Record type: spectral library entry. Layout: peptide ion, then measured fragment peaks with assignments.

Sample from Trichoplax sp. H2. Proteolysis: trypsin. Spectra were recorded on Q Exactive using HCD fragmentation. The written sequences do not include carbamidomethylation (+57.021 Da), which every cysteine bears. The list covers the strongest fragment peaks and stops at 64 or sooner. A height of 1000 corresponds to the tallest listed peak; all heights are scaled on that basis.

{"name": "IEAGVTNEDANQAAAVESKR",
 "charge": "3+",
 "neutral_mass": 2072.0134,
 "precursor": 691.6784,
 "mz": [142.738, 155.080, 175.118, 186.088, 197.126, 215.139, 243.133, 249.322, 252.930, 277.018, 303.213, 311.171, 329.182, 357.178, 371.192, 390.249, 442.269, 460.166, 501.285, 519.287, 559.291, 567.787, 568.294, 618.360, 630.323, 680.502, 689.395, 751.864, 760.427, 802.384, 831.470, 832.485, 880.431, 907.443, 915.944, 916.459, 941.393, 959.508, 1073.572, 1151.496, 2077.041],
 "rel_int": [46, 58, 237, 60, 62, 1000, 945, 51, 63, 58, 58, 81, 130, 84, 73, 94, 57, 74, 66, 249, 70, 61, 83, 126, 214, 68, 355, 212, 336, 377, 311, 78, 85, 82, 411, 378, 114, 78, 125, 62, 70],
 "assignment": ["", "", "y1", "internal AN", "", "a2", "b2", "", "", "", "y2", "", "internal AGVT", "internal EAGV", "b4", "y3", "", "internal TNED", "y4-H2O", "y4", "", "", "", "y5", "y12(2+)", "", "y6", "y14(2+)", "y7", "y15(2+)", "y8", "", "y17(2+)", "y18-NH3(2+)", "y18(2+)", "", "", "y9", "y10", "", ""]}
Match probability: 99%

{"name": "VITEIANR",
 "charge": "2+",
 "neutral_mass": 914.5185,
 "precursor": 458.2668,
 "mz": [69.071, 70.029, 70.066, 72.081, 74.060, 75.056, 81.784, 84.045, 84.081, 86.097, 87.056, 88.040, 96.757, 101.071, 102.055, 110.072, 112.087, 120.081, 129.102, 130.086, 136.076, 141.102, 143.118, 147.112, 169.060, 171.111, 171.149, 175.119, 180.102, 183.149, 185.165, 186.086, 200.139, 203.102, 211.143, 213.159, 218.150, 231.097, 232.140, 233.129, 249.159, 261.123, 263.019, 272.135, 272.169, 312.494, 314.204, 319.673, 357.212, 360.197, 415.450, 431.241, 446.227, 463.358, 473.281, 602.324, 637.336, 638.336, 646.303, 703.371, 919.759],
 "rel_int": [37, 12, 432, 492, 28, 71, 10, 68, 218, 1000, 11, 20, 51, 40, 37, 70, 10, 98, 202, 81, 234, 12, 203, 129, 16, 33, 85, 78, 70, 92, 436, 20, 13, 19, 15, 130, 37, 23, 17, 13, 108, 14, 10, 13, 11, 11, 11, 20, 12, 49, 19, 15, 11, 12, 77, 23, 37, 39, 13, 159, 12],
 "assignment": ["", "", "", "imm V", "imm T", "", "", "imm E-H2O", "", "imm L/I", "imm N", "", "", "", "imm E", "", "imm R-NH3", "", "", "", "", "", "", "", "", "", "", "y1", "", "", "a2", "internal AN", "", "internal TE-CO", "", "b2", "", "internal TE", "", "", "", "", "", "y2-NH3", "", "", "b3", "", "", "y3", "", "", "", "", "y4", "y5", "", "", "", "y6", ""]}
Match probability: 98%

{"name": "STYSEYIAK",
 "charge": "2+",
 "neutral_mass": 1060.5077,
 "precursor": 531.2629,
 "mz": [84.045, 84.081, 86.097, 87.056, 96.756, 98.061, 101.071, 102.055, 105.066, 110.072, 116.071, 120.081, 129.066, 129.102, 130.086, 131.081, 136.076, 143.081, 143.118, 147.113, 161.092, 171.076, 171.113, 173.128, 175.119, 189.087, 196.007, 197.128, 200.139, 213.032, 218.149, 220.074, 235.108, 237.124, 244.074, 248.069, 249.159, 258.146, 260.197, 275.171, 277.154, 306.146, 327.166, 329.185, 331.234, 334.139, 334.176, 376.223, 380.145, 407.736, 493.230, 494.299, 522.259, 555.276, 615.343, 623.337, 686.383, 710.371, 731.878, 732.380, 785.457, 814.465, 873.424, 874.439],
 "rel_int": [127, 358, 700, 40, 104, 115, 86, 151, 795, 105, 301, 84, 27, 407, 124, 96, 1000, 295, 108, 242, 315, 29, 120, 34, 125, 228, 45, 48, 31, 194, 149, 86, 28, 99, 27, 232, 444, 29, 102, 87, 309, 33, 43, 31, 36, 46, 27, 29, 126, 29, 35, 47, 42, 192, 255, 28, 143, 226, 40, 46, 161, 325, 151, 37],
 "assignment": ["imm E-H2O", "imm K-NH3", "imm L/I", "", "", "", "", "imm E", "", "", "", "", "", "y1-H2O", "y1-NH3", "", "imm Y", "", "", "y1", "a2", "b2-H2O", "", "", "", "b2", "", "", "y2-H2O", "", "y2", "", "", "", "", "", "", "", "", "", "", "", "", "", "y3", "b3-H2O", "", "", "internal YSE", "", "internal SEYI", "y4", "precursor-H2O(2+)", "", "", "y5", "", "y6", "", "", "", "", "", ""]}
Match probability: 99%